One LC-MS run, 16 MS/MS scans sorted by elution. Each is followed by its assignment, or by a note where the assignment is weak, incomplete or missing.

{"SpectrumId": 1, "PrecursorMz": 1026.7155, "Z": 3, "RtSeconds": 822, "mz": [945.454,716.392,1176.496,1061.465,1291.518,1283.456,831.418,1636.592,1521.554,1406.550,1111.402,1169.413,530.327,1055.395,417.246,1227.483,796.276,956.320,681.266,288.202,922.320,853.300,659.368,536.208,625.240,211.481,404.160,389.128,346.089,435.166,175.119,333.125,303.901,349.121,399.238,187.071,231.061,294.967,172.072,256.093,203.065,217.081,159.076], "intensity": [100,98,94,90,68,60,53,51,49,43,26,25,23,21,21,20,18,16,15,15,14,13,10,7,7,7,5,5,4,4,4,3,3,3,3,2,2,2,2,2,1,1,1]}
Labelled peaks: y1 +R 175.12, y2 +I 288.20, y3 +E 417.25, y4 +I 530.33, y5 +E 659.37, y6 +G 716.39, y7 +D 831.42, y9 +DD 1061.47, y10 +D 1176.50, y11 +D 1291.52, y12 +D 1406.55, y13 +D 1521.55, y14 +D 1636.59, b3 +GGG 172.07, b8 796.28, b9 +G 853.30, b13 1111.40, b15 +GD 1283.46, y3-18 399.24, b10-18 922.32, int GT 159.08, int GE 187.07, int DD-28 203.07, int TD 217.08, int DD 231.06, int DDD 346.09, int DGTD 389.13
Ranked matches:
1. GGGEENDHGSGGGGDGTDDDDDDDDGEIEIR via the M+1 peak: confident

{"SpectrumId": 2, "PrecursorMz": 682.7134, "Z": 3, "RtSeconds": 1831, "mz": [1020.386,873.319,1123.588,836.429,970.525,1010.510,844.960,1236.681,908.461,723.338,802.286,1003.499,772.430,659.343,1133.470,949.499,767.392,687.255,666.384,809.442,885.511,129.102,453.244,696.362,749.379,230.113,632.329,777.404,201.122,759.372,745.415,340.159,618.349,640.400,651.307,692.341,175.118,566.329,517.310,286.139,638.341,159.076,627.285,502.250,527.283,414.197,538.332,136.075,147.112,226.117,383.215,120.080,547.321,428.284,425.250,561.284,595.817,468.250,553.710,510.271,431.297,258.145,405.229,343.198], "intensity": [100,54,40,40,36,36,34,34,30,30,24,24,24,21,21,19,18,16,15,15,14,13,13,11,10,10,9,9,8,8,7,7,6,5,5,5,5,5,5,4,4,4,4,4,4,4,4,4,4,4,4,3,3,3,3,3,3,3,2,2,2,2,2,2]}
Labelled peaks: y1 +K 147.11, y5 638.34, y6 +E 767.39, y8 +DK 1010.51, y9 +I 1123.59, y10 +L 1236.68, y14^2+ 844.96, b6 696.36, b7 +L 809.44, b7^2+ 405.23, y1-18 129.10, y6-18 749.38, y11-18^2+ 666.38, a2 201.12, int PQN 340.16, int PQNL 453.24, int PQNLL 566.33, immonium Y 136.08
Ranked matches:
1. DLKPQNLLIDKENYTLK via the M+1 peak: confident

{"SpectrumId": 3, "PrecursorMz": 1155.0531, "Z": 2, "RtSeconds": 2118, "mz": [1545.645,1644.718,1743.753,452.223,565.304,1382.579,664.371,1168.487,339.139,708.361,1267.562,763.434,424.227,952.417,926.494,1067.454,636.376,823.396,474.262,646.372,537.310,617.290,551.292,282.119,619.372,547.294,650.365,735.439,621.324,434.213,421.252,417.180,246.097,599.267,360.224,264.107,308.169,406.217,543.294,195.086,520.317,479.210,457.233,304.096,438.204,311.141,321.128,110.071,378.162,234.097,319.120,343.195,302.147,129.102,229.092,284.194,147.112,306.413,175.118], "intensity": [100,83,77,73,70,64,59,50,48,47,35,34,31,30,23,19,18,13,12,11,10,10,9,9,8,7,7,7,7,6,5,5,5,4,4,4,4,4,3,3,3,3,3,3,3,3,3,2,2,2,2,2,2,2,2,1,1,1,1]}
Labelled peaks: y1 +K 147.11, y3 +NV 360.22, y4 +N 474.26, y5 +F 621.32, y6 +S 708.36, y7 +D 823.40, y8 +E 952.42, y9 +D 1067.45, y10 +T 1168.49, y11 +V 1267.56, y12 +D 1382.58, y13 +Y 1545.65, y14 +V 1644.72, b3 +GSH 282.12, b4 +G 339.14, b5 +I 452.22, b6 +I 565.30, b7 +V 664.37, b8 +V 763.43, b9 +Y 926.49, y1-18 129.10, y3-17 343.20, y4-17 457.23, b3-18 264.11, b4-18 321.13, b5-18 434.21, b6-18 547.29, b7-18 646.37, a4 311.14, a5 424.23, a6 537.31, a7 636.38, a8 735.44, int HG 195.09, int NN 229.09, int GII 284.19, int HGI 308.17, int VYD 378.16, int HGII 421.25, int YDVT 479.21, immonium H 110.07
Ranked matches:
1. GSHGIIVVYDVTDEDSFNNVK via the M+1 peak: confident

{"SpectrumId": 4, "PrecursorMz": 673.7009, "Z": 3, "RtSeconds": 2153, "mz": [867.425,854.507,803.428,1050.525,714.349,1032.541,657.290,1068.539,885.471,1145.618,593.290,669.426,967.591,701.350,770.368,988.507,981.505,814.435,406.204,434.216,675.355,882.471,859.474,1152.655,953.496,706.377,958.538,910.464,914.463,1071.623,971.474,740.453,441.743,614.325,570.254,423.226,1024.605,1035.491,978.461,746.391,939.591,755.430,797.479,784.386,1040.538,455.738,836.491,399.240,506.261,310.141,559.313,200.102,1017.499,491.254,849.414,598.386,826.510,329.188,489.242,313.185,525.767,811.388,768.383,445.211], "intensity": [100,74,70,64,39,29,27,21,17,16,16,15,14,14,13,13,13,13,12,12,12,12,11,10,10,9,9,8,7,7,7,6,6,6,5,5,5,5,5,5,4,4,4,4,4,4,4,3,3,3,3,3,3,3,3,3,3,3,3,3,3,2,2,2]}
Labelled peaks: y2 +M(+31.99)K 310.14, y3 +L 423.23, y4 +M(+15.99) 570.25, y5 +S 657.29, y6 +L 770.37, y7 +P 867.43, y7^2+ 434.22, b6 598.39, b7 +A 669.43, b8 +A 740.45, b9 +G 797.48, b9^2+ 399.24, b10 +G 854.51, b11 +I 967.59, b12 +G 1024.61, b13 +Q 1152.66, y3-17 406.20, y4-64 506.26, y5-64 593.29, y6-64 706.38, y7-64 803.43, y7-18 849.41, y8-17 978.46, y8-18^2+ 489.24, y9-64 988.51, y9-17 1035.49, b10-18 836.49, a10 826.51, a11 939.59, int GAA 200.10, int LGAA 313.19, int PLSM(+15.99) 445.21
Ranked matches:
1. KVTVLGAAGGIGQPLSM(+15.99)LM(+31.99)K: fairly confident

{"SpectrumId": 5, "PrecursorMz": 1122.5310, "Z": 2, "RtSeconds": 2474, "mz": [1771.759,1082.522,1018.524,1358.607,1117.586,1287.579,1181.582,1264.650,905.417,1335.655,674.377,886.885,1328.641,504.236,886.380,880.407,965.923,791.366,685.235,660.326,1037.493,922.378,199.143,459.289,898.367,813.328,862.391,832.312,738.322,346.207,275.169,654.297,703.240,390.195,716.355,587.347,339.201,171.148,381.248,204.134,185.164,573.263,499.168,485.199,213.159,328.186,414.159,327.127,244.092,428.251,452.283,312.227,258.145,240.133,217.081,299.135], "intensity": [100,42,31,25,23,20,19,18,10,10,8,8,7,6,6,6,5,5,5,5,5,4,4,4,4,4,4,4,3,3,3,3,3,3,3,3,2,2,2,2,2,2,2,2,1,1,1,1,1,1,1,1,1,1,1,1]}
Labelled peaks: y2 +GK 204.13, y3 +A 275.17, y4 +A 346.21, y5 +L 459.29, y6 +Q 587.35, y7 +S 674.38, y11 1082.52, y12 +V 1181.58, y13 +F 1328.64, b2 +LV 213.16, b3 +D 328.19, y3-17 258.15, y11-64 1018.52, y12-64 1117.59, b7-18 654.30, b10-17 898.37, a2 185.16, int N(+0.98)GA 244.09
Ranked matches:
1. LVDTN(+0.98)GAGDAFVGGFM(+15.99)SQLAAGK via the M+1 peak: fairly confident

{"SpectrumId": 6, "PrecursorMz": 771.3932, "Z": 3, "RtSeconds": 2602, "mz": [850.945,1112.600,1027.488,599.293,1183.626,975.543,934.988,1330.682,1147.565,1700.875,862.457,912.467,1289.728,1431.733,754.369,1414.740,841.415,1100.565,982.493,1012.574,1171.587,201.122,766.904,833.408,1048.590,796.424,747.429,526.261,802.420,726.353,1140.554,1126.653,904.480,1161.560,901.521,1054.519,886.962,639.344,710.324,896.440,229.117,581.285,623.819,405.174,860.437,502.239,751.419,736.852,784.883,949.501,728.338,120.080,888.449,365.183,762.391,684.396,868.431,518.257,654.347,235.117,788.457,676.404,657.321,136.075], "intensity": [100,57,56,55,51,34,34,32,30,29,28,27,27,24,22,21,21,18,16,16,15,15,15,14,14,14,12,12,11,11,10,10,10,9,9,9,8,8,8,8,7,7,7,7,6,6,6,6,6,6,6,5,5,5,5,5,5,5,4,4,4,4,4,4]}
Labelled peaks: y3 +MSK 365.18, y4 +H 502.24, y5 +P 599.29, y6 +E 728.34, y7 +L 841.42, y8 +A 912.47, y9 +D 1027.49, y10 +L 1140.55, y14^2+ 784.88, y15^2+ +P 833.41, b4 405.17, b5 +L 518.26, b10 1100.57, b11 +A 1171.59, y5-18 581.29, y6-18 710.32, y16-18^2+ 888.45, int PPPYA 526.26, int PPPYAL 639.34, int PPYALD 657.32, immonium F 120.08, immonium Y 136.08
Ranked matches:
1. AAFDLKPPPYALDALEPHMSK via the M+1 peak: confident

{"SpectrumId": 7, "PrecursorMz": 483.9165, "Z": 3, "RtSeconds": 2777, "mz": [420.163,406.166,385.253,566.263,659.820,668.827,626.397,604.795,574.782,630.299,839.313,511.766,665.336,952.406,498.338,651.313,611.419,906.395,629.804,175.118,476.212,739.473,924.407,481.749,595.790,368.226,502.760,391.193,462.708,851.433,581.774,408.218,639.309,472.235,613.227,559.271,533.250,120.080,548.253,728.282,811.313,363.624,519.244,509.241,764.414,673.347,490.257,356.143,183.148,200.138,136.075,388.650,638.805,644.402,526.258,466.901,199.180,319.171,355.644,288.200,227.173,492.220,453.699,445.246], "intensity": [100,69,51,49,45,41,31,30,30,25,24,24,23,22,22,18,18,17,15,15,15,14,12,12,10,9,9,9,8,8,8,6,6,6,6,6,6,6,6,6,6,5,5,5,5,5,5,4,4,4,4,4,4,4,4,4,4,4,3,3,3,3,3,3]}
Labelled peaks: y1 +R 175.12, y2 +I 288.20, y3 +P 385.25, y4 +L 498.34, y5 +I 611.42, y10^2+ 604.80, y11^2+ +Q 668.83, b5 613.23, b7 +PE 839.31, b8 +I 952.41, y3-17 368.23, y10-18^2+ 595.79, y11-18^2+ 659.82, a8 924.41, immonium F 120.08
Ranked matches:
1. IQGEFPEILPIR, carrying a calcium ion in place of two protons (+37.947 Da) at an undetermined site: fairly confident

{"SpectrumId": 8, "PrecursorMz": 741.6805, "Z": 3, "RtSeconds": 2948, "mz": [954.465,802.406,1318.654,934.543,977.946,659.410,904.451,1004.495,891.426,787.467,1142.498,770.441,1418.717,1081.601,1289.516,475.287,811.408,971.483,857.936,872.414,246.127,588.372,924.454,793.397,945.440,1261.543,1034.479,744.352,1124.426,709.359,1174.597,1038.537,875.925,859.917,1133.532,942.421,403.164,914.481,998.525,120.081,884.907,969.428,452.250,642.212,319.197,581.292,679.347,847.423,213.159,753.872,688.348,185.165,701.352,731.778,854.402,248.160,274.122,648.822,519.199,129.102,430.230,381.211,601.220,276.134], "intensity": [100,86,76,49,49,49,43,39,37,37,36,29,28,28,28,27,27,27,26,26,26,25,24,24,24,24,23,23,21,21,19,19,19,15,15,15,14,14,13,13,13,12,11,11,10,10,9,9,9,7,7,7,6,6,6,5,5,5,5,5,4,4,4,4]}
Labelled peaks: y2 +TK 248.16, y3 +A 319.20, y5 +GV 475.29, y6 +L 588.37, y7 +A 659.41, y8 +Q 787.47, y9 +F 934.54, y10 +F 1081.60, y16^2+ 859.92, b7 642.21, b13 1289.52, y1-18 129.10, y8-17 770.44, y18-17^2+ 945.44, b12-18 1124.43, immonium F 120.08
Ranked matches:
1. AGSTGMDPSQTSFFQALGVATK + a sodium ion in place of a proton (+21.982 Da) (site open): fairly confident

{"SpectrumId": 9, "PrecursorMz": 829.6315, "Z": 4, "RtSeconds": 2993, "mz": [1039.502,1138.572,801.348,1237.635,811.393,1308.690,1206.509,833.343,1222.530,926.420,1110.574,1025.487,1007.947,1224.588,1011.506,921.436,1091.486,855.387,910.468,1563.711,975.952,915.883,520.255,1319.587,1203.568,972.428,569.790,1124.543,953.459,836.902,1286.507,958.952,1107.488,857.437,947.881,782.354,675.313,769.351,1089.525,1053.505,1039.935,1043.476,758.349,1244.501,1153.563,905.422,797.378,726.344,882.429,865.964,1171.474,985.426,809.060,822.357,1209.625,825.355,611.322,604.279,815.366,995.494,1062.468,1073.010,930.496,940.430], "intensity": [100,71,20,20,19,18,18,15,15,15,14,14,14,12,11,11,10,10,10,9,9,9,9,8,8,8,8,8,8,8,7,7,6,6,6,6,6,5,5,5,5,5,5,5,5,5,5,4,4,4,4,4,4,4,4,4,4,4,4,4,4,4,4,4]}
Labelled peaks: y4 604.28, y5 +A 675.31, y13^2+ 833.34, y15^2+ +ND 947.88, y17^2+ +AI 1039.94, b7 811.39, b8 +V 910.47, b9 +E 1039.50, b9^2+ 520.26, b10 +V 1138.57, b10^2+ 569.79, b11 +V 1237.64, b12 +A 1308.69, y5-64 611.32, y7-64 905.42, y9-64 1091.49, a9 1011.51, a10 1110.57
Ranked matches:
1. IAEERPDVEVVAINDPFIDGEYMAYM(+15.99)FK with a potassium ion in place of a proton (+37.956 Da); the site is not settled: tentative

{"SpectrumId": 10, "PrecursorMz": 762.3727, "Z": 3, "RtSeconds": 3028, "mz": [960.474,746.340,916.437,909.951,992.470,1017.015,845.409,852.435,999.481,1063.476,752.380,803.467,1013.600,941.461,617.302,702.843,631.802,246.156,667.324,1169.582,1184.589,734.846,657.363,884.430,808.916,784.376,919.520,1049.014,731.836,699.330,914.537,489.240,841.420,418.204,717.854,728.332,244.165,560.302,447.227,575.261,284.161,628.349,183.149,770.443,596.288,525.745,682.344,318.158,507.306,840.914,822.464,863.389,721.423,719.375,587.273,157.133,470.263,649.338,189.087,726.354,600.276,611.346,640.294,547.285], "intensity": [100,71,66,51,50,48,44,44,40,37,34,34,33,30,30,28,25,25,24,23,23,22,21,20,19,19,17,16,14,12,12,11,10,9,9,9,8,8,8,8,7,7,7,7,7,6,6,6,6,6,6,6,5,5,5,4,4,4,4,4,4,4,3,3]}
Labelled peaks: none made
Ranked matches: none found

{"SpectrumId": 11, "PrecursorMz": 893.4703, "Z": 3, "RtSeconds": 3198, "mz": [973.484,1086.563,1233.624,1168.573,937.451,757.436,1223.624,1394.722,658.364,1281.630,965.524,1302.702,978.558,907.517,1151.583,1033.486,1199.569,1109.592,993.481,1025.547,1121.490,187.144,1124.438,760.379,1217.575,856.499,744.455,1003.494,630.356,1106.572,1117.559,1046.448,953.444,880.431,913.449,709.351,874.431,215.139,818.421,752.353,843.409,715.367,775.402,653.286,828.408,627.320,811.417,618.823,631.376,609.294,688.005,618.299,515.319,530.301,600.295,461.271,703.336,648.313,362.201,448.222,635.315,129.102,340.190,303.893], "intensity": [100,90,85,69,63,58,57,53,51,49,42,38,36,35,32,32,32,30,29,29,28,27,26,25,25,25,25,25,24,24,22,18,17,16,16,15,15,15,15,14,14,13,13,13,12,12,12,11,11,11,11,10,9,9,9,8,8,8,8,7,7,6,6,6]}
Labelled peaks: y5 515.32, y6 +D 630.36, y9 +DEV 973.48, y10 +I 1086.56, y11 +F 1233.62, y21^2+ 1151.58, b9 1033.49, b11 +PS 1217.58, b11^2+ 609.29, y1-18 129.10, b11-18 1199.57, b11-18^2+ 600.30, int SIIF 461.27
Ranked matches:
1. VFQEAEKNSPSIIFIDEVDSIAPK via the M+2 peak: fairly confident

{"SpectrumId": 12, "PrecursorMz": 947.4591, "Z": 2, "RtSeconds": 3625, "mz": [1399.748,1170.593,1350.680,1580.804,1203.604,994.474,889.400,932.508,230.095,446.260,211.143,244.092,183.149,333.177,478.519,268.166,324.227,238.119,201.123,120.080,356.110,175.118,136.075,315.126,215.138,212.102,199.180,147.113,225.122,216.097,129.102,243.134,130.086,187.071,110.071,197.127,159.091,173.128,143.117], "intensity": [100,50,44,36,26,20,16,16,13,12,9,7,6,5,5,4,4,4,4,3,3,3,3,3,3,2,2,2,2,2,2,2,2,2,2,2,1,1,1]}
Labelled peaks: y1 +K 147.11, y3 +AD 333.18, y4 +L 446.26, y11 1203.60, y12 +F 1350.68, b2 +N(+0.98)A 187.07, b3 +G 244.09, b4 +A 315.13, y1-18 129.10, y1-17 130.09, a3 216.10, immonium F 120.08, immonium W 159.09
Ranked matches:
1. N(+0.98)AGATQFGSGWAWLLADK: fairly confident

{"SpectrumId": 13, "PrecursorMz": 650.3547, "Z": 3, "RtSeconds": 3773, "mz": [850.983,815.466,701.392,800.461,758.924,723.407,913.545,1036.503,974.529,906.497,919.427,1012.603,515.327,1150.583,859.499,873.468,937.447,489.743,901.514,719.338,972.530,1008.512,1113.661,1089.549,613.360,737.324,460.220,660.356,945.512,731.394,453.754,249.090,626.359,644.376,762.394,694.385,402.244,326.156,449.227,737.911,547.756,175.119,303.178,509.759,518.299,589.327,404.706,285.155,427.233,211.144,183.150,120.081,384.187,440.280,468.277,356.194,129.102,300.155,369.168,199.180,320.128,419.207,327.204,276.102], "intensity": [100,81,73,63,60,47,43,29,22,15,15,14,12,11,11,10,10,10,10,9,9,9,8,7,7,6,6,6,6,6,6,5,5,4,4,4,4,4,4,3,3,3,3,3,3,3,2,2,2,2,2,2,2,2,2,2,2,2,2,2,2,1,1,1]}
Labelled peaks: none made
Ranked matches: none found

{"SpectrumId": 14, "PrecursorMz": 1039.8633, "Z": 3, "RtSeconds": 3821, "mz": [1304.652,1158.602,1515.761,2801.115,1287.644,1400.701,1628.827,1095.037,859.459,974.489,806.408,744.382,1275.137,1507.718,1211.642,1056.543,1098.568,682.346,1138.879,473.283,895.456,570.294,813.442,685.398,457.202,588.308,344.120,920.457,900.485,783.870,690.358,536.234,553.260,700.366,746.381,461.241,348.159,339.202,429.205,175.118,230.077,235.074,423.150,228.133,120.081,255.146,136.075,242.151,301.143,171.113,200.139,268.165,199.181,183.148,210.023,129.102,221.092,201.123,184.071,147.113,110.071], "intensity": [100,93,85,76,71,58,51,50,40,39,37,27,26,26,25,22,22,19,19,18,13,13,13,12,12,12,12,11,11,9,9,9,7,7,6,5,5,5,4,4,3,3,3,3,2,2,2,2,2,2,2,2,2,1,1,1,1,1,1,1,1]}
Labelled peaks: y1 +R 175.12, y4 +AIN 473.28, y5 +D 588.31, y8 +SLA 859.46, y9 +D 974.49, y11 +AI 1158.60, y12 +E 1287.64, y14 +DI 1515.76, y15 +L 1628.83, b2 +NN(+0.98) 230.08, b3 +N 344.12, b4 +L 457.20, b5 +L 570.29, y15-17^2+ 806.41, y20-18^2+ 1095.04, b5-17 553.26, a4 429.21, int NL-28 200.14, int SL 201.12, int NL 228.13, immonium H 110.07
Ranked matches:
1. NN(+0.98)NLLLLDEPTNHLDIEAIDSLADAINR: leaning
2. N(+0.98)NNLLLLDEPTNHLDIEAIDSLADAINR: doubtful
The site of the modification is ambiguous.

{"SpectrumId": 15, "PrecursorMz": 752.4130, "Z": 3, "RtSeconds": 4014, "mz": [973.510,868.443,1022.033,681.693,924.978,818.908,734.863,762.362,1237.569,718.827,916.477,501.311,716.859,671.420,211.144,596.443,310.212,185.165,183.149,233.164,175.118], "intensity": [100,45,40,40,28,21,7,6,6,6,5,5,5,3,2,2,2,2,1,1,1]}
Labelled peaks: y1 +R 175.12, y5 501.31, y7 +AV 671.42, y14^2+ 762.36, y15^2+ +I 818.91, y16^2+ +V 868.44, y17^2+ +L 924.98, y18^2+ +P 973.51, y19^2+ +P 1022.03, y19^3+ 681.69, b3 +LVP 310.21, y17-17^2+ 916.48, a2 185.17, int PL-28 183.15, int PL 211.14
Ranked matches:
1. LVPPLVITNEEIDEAVAAIAR with a sodium ion in place of a proton (+21.982 Da); the site is not settled: tentative

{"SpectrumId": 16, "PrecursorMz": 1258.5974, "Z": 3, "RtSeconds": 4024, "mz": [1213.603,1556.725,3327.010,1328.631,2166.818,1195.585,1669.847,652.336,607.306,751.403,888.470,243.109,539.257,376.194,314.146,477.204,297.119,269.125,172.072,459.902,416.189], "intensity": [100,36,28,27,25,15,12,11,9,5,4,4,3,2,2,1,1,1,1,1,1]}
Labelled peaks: y3 +SNR 376.19, y4 +Y 539.26, y5 +L 652.34, y6 +V 751.40, y7 +H 888.47, y10 +PNN 1213.60, y10^2+ 607.31, y11 +D 1328.63, y13 +DI 1556.73, y14 +I 1669.85, b2 +GN 172.07, b3 +A 243.11, b4 +A 314.15, y10-18 1195.59, b4-17 297.12
Ranked matches:
1. GNAAFSAGNFEEAIEFFTQAIDIDPNNHVLYSNR via the M+2 peak: leaning
2. GNAAFSAGN(+0.98)FEEAIEFFTQAIDIDPNNHVLYSNR via the M+1 peak: doubtful
The 1 Da shift has two readings: isotope or deamidation.

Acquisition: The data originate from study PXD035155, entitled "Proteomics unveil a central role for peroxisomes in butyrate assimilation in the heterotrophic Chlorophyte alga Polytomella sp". Source organism: Polytomella sp. SAG 198.80. Total cell proteins stacked in 12% SDS-PAGE, in-gel trypsin digestion; nanoLC-MS/MS on Ultimate 3000 RSLCnano with C18 column (80 min gradient) and Q Exactive HF; label-free MS1 quantification. Recorded for this sample: strain: SAG 198.80; material: cells; medium: HAP medium with acetate (1 gC/L); time: exponential growth phase. The protein sample was treated with trypsin for digestion. The measurements were made on Q Exactive HF.